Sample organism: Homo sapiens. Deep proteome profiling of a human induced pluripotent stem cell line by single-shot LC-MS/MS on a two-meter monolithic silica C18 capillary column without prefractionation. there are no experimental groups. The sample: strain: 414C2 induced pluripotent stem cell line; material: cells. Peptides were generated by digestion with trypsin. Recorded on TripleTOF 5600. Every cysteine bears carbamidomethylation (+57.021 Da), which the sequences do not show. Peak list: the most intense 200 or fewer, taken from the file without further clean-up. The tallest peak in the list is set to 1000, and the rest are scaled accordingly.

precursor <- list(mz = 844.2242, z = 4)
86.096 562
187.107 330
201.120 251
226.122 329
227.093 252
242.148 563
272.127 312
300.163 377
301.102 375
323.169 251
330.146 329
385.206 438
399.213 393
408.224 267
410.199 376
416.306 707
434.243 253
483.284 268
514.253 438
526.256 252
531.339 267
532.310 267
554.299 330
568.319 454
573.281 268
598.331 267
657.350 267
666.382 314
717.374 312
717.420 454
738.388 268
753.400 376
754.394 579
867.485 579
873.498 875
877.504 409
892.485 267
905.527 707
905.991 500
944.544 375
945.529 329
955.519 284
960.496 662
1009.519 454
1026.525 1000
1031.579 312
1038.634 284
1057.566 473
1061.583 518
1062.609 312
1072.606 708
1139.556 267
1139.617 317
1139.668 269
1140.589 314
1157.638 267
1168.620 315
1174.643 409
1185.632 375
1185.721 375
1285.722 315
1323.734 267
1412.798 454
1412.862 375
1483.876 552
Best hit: DVGLEVLDNALLALQGPTAAQVLQAGVADDLRK
Conf.: highly likely
Modified residues: none
Chemical formula: C147H249N41O49
Theoretical neutral mass: 3372.8253 Da
Error: +12.6 ppm
Taxon: Homo sapiens
Peak identities:
86.10,Imm-L/I
187.11,a2
272.13,b3
385.21,b4
416.31,y3
514.25,b5
531.34,y4
568.32,int PTAAQV
873.50,y8
944.54,y9
1026.53,b10
1061.58,y21(2+)
1072.61,y10
1139.62,b11
1168.62,y11-NH3
1323.73,b13
1412.80,y13